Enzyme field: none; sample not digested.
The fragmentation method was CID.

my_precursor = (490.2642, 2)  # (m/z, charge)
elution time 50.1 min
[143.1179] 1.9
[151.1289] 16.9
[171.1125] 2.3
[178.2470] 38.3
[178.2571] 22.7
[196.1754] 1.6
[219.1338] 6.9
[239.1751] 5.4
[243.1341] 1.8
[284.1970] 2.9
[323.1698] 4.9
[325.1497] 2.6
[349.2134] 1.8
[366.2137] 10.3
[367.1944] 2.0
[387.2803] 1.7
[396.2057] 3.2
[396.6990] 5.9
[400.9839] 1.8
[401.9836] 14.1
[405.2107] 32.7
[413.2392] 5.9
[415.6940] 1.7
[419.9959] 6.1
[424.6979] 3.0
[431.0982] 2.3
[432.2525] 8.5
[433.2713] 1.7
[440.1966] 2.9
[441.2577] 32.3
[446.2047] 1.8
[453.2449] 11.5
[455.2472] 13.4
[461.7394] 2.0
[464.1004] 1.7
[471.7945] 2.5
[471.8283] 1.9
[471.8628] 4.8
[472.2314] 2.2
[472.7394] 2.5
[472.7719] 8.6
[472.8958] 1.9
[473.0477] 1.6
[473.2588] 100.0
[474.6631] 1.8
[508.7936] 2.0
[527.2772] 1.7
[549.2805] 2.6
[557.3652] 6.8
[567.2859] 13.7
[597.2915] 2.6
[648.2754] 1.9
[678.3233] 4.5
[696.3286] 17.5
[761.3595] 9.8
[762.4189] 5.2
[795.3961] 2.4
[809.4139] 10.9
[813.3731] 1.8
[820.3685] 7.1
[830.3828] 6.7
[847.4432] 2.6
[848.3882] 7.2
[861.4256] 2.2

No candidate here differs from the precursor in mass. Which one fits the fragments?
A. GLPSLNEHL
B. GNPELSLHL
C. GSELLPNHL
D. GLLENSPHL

Select D (GLLENSPHL).

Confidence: very strong, 99%
Explained peaks: a2 at 143.12, b2 at 171.11, b3 at 284.20, y3 at 366.21, y7-H2O²⁺ at 396.21, y7-NH3²⁺ at 396.70, y7²⁺ at 405.21, b4 at 413.24, y4 at 453.24, b5 at 527.28, y5-H2O at 549.28, y5 at 567.29, b6-NH3 at 597.29, y6-H2O at 678.32, y6 at 696.33, y7 at 809.41